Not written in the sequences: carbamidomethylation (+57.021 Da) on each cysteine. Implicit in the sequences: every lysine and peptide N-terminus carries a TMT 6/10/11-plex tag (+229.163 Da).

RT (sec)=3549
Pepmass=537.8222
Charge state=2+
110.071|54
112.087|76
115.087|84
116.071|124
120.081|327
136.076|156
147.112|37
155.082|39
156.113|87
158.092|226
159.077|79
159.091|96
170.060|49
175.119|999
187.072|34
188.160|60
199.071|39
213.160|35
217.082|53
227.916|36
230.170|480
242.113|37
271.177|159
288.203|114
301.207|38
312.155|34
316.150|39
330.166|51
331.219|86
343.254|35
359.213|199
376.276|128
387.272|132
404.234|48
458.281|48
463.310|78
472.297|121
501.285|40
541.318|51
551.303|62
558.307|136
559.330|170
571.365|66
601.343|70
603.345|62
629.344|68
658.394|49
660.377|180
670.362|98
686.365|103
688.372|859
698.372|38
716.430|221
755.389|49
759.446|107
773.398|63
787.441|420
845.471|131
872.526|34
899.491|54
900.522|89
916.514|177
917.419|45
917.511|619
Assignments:
112.087: imm R-NH3
158.092: y1-NH3
175.119: y1
199.071: internal SE-H2O
213.160: internal VL
217.082: internal SE
230.170: cleaved tag
271.177: y2-NH3
288.203: y2
312.155: internal LSE-H2O
316.150: internal SEV
330.166: internal LSE
331.219: a1
359.213: b1
387.272: y3
472.297: b2
541.318: b3-H2O
559.330: b3
603.345: y5
660.377: a4
670.362: b4-H2O
688.372: b4
716.430: y6
759.446: a5
787.441: b5
872.526: a6
900.522: b6
Candidate sequences:
1. ELSEVLR 50%
2. ELSEVIR 50%

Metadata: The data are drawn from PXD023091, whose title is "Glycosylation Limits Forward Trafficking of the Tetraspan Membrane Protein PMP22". The sample was sourced from Homo sapiens. Sample conditions: strain: HEK293; material: cell lysate; treatment: anti-myc co-immunoprecipitation (PMP22 bait); extract: anti-myc immunoprecipitate; method: TMT 6-plex, MudPIT LC-MS/MS. Peptides were produced with trypsin as the protease. Fragmentation type: HCD.